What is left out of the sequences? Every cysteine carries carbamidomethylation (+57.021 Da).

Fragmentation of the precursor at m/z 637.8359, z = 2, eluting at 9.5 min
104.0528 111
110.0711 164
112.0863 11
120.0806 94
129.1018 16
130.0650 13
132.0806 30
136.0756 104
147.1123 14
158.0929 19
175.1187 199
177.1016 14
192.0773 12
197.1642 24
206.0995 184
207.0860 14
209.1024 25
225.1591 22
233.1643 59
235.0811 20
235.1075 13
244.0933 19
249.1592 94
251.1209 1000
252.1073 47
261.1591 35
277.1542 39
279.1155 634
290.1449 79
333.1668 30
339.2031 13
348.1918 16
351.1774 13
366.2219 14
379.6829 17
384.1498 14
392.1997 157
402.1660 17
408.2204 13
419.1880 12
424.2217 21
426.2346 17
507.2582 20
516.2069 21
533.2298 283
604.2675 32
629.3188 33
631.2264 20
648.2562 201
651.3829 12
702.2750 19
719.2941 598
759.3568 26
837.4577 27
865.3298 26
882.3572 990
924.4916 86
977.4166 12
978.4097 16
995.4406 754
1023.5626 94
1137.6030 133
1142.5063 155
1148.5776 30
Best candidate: HNVSWLYLSR
Probability correct: 0.90
Next best: none
Chemical formula: C59H87N17O15
Mass error: +0.4 ppm
Intensity explained: 14%
Cleavages seen: 7 of 9
Assigned peaks:
104.0528 111 [?]
110.0711 164 [imm H]
112.0863 11 [imm R-NH3]
120.0806 94 [?]
129.1018 16 [?]
130.0650 13 [?]
132.0806 30 [?]
136.0756 104 [imm Y]
147.1123 14 [?]
158.0929 19 [y1-NH3]
175.1187 199 [y1]
177.1016 14 [?]
192.0773 12 [?]
197.1642 24 [?]
206.0995 184 [?]
207.0860 14 [?]
209.1024 25 [?]
225.1591 22 [?]
233.1643 59 [?]
235.0811 20 [b2-NH3]
235.1075 13 [?]
244.0933 19 [?]
249.1592 94 [?]
251.1209 1000 [?]
252.1073 47 [b2]
261.1591 35 [?]
277.1542 39 [?]
279.1155 634 [?]
290.1449 79 [?]
333.1668 30 [b3-H2O]
339.2031 13 [?]
348.1918 16 [?]
351.1774 13 [b3]
366.2219 14 [?]
379.6829 17 [?]
384.1498 14 [?]
392.1997 157 [?]
402.1660 17 [?]
408.2204 13 [?]
419.1880 12 [?]
424.2217 21 [?]
426.2346 17 [?]
507.2582 20 [b8(2+)]
516.2069 21 [?]
533.2298 283 [?]
604.2675 32 [?]
629.3188 33 [precursor-NH3(2+)]
631.2264 20 [?]
648.2562 201 [?]
651.3829 12 [y5]
702.2750 19 [?]
719.2941 598 [?]
759.3568 26 [?]
837.4577 27 [y6]
865.3298 26 [?]
882.3572 990 [?]
924.4916 86 [y7]
977.4166 12 [?]
978.4097 16 [?]
995.4406 754 [?]
1023.5626 94 [y8]
1137.6030 133 [y9]
1142.5063 155 [?]
1148.5776 30 [?]

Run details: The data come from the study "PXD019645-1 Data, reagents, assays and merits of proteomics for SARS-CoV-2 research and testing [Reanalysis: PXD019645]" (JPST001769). The enzyme used for digestion was trypsin. Measurements were performed with Orbitrap Fusion Lumos as the instrument.